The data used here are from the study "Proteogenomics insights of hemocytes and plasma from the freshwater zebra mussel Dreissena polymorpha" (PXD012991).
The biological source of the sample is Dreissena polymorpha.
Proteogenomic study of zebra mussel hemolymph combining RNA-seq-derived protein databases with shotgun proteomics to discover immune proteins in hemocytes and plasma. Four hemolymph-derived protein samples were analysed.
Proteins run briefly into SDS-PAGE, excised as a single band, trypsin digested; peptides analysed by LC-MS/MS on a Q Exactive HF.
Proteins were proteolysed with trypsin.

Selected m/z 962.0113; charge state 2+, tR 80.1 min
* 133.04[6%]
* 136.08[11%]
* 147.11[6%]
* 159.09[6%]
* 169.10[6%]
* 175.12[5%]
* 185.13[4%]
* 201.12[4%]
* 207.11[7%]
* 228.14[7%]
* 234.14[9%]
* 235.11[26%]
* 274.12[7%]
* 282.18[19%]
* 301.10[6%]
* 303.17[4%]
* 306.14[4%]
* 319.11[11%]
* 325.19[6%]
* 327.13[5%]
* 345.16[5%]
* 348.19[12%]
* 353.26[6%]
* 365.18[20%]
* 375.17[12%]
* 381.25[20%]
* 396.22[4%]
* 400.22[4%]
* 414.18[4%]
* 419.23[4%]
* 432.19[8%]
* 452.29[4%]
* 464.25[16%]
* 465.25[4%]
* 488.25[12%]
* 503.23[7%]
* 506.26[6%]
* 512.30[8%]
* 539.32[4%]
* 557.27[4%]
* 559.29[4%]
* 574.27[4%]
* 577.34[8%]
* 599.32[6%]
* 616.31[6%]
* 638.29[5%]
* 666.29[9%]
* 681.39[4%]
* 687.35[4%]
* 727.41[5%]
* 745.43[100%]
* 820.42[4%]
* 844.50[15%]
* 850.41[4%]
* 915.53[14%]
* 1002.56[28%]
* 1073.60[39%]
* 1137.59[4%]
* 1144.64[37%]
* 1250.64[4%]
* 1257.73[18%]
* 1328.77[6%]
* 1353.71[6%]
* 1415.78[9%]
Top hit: YALC(+57.02)SALAASAVPALVMSK (99%)
Calculated mass: 1922.0005 Da | Matched intensity: 75% | Bond coverage: 16 of 18 | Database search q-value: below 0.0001 | Protein: Large ribosomal subunit protein uL4 C-terminal domain-containing protein (DPMN_106586, A0A9D4QJX5) | Residues: 120-138
Ion assignments:
* 133.04[6%] immonium C(cam)
* 136.08[11%] immonium Y
* 147.11[6%] y1
* 159.09[6%] ?
* 169.10[6%] int. PA
* 175.12[5%] ?
* 185.13[4%] int. AL
* 201.12[4%] ?
* 207.11[7%] a2
* 228.14[7%] ?
* 234.14[9%] y2
* 235.11[26%] b2
* 274.12[7%] int. LC(+57.02)
* 282.18[19%] int. PAL
* 301.10[6%] int. C(+57.02)SA-H2O
* 303.17[4%] ?
* 306.14[4%] ?
* 319.11[11%] int. C(+57.02)SA
* 325.19[6%] ?
* 327.13[5%] ?
* 345.16[5%] int. ALC(+57.02)
* 348.19[12%] b3
* 353.26[6%] ?
* 365.18[20%] y3
* 375.17[12%] ?
* 381.25[20%] int. VPAL
* 396.22[4%] ?
* 400.22[4%] ?
* 414.18[4%] ?
* 419.23[4%] ?
* 432.19[8%] int. ALC(+57.02)S
* 452.29[4%] ?
* 464.25[16%] y4
* 465.25[4%] ?
* 488.25[12%] ?
* 503.23[7%] ?
* 506.26[6%] ?
* 512.30[8%] ?
* 539.32[4%] ?
* 557.27[4%] ?
* 559.29[4%] ?
* 574.27[4%] ?
* 577.34[8%] y5
* 599.32[6%] int. PALVMS
* 616.31[6%] ?
* 638.29[5%] ?
* 666.29[9%] b6
* 681.39[4%] ?
* 687.35[4%] ?
* 727.41[5%] y7-H2O
* 745.43[100%] y7
* 820.42[4%] ?
* 844.50[15%] y8
* 850.41[4%] b8
* 915.53[14%] y9
* 1002.56[28%] y10
* 1073.60[39%] y11
* 1137.59[4%] ?
* 1144.64[37%] y12
* 1250.64[4%] ?
* 1257.73[18%] y13
* 1328.77[6%] y14
* 1353.71[6%] ?
* 1415.78[9%] y15